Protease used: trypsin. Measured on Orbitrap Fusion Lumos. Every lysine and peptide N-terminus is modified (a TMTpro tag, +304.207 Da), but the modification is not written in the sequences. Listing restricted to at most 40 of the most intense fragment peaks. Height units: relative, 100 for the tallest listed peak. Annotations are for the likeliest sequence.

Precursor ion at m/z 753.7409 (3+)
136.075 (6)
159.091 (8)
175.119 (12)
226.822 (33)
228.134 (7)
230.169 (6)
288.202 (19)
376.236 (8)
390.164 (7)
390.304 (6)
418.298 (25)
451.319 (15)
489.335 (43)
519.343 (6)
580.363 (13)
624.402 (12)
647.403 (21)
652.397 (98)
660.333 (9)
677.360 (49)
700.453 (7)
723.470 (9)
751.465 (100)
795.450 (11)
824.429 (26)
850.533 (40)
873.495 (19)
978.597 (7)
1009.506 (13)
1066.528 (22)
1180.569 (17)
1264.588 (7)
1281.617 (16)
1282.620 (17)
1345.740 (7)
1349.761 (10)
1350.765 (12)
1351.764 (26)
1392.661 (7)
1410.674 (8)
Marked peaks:
* 175.12 = y1
* 288.20 = y2
* 677.36 = y5
* 824.43 = y6
* 1009.51 = y8
* 1066.53 = y9
* 1180.57 = y10
* 1281.62 = y11
* 418.30 = b1
* 489.34 = b2
* 652.40 = b3
* 751.47 = b4
* 850.53 = b5
* 978.60 = b6
* 660.33 = y5-17
* 1264.59 = y11-17
* 1392.66 = y12-17
* 390.30 = a1
* 624.40 = a3
* 723.47 = a4
* 228.13 = internal VQ
* 390.16 = internal PYE
* 136.08 = Imm-Y
* 1282.62 = y11+i
Peptide call: IAYVVQTNGGQFPYELR
Reliability: 99%
Modifications: only the fixed ones
Molecular formula: C98[13C]7H160N24[15N]2O29
Calculated mass: 2258.2020 Da
Precursor mass error: -0.5 ppm
Matched intensity: 73%
Bond coverage: 13 of 16
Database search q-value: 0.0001
Stretches of unproven order: G10-Q11, P13-E15